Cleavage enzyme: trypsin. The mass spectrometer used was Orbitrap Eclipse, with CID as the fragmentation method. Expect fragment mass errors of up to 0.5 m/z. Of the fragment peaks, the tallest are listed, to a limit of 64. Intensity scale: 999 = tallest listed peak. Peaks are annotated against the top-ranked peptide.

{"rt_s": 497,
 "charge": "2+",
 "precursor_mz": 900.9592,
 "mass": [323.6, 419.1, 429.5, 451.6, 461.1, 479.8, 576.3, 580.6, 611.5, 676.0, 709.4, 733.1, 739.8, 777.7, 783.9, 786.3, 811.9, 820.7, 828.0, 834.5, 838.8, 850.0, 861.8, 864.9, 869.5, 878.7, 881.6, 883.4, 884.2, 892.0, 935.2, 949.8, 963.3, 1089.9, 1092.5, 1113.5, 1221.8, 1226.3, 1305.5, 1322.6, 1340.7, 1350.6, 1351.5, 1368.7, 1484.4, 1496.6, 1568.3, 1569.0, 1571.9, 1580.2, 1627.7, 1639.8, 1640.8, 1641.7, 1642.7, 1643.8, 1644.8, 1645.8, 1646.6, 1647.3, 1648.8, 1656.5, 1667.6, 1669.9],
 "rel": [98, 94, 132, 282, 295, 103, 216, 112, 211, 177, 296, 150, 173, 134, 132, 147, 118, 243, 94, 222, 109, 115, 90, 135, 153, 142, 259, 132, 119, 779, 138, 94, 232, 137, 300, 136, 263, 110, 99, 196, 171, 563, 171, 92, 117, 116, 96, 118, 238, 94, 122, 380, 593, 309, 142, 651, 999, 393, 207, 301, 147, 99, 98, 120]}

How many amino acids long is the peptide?
The peptide has 9 residues.

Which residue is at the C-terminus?
Lysine, symbol K.

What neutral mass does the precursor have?
Taking the proton mass 1.00728 off the m/z and then multiplying by 2 gives 1799.904 Da.

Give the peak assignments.
580.6: y2 | 709.4: y3 | 1340.7: y8 | 576.3: b2 | 834.5: b4 | 1092.5: b6 | 611.5: b7^2+ | 1350.6: b8 | 676.0: b8^2+ | 1322.6: y8-18 or a8 | 892.0: precursor-18^2+ | 1351.5: b8 isotope

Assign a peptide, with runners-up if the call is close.
* [TMTpro]-RDEEEEEEK[TMTpro] (confident, 99%)